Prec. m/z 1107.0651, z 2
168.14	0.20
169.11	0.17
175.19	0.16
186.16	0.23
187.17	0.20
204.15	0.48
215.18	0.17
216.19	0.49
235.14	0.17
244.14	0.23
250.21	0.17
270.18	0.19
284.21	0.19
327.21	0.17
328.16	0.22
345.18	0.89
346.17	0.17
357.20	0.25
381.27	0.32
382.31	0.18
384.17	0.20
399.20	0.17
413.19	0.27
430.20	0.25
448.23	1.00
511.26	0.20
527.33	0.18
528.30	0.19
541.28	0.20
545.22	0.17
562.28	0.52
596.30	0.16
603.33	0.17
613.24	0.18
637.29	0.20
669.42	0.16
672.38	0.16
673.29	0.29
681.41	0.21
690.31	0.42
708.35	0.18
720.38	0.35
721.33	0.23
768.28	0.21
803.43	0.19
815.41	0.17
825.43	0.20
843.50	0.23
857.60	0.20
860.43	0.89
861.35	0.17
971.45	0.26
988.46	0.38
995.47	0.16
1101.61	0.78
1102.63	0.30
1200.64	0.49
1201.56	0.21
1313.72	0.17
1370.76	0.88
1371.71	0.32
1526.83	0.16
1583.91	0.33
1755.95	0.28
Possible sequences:
#1 TNELGDGGVGLVLQGLQNPTCK, high, 99%
PTMs: none | Molecular formula: C93H157N27O33S | Error: -0.1 ppm | Share of listed intensity explained: 64% | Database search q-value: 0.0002 | From protein: Ribonuclease inhibitor (Rnh1, Q91VI7) | Protein positions: 60-81 | Organism: Mus musculus | Neutral mass: 2212.116 Da
Matched peaks:
250.21  y2
448.23  y4
562.28  y5
690.31  y6
803.43  y7
860.43  y8
988.46  y9
1101.61  y10
1200.64  y11
1313.72  y12
1370.76  y13
1526.83  y15
1583.91  y16
1755.95  y18
216.19  b2
345.18  b3
545.22  y5-NH3
672.38  y6-H2O
673.29  y6-NH3
971.45  y9-NH3
327.21  b3-H2O
328.16  b3-NH3
613.24  b6-NH3
669.42  b7-H2O
825.43  b9-H2O
995.47  b11-H2O
815.41  a9
430.20  a4 or y4-H2O
843.50  b9 or y8-NH3
861.35  y8 13C
1102.63  y10 13C
1201.56  y11 13C
1371.71  y13 13C

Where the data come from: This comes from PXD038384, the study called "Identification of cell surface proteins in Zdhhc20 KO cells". This one is from Mus musculus. Sample conditions: material: pancreatic cancer cells; genotype: wild type (parental); extract: cell surface biotinylation enrichment. Proteolysis: trypsin. Run on Orbitrap Fusion Lumos, fragmented with HCD. Low-resolution MS/MS; allow 0.5 m/z on fragment masses.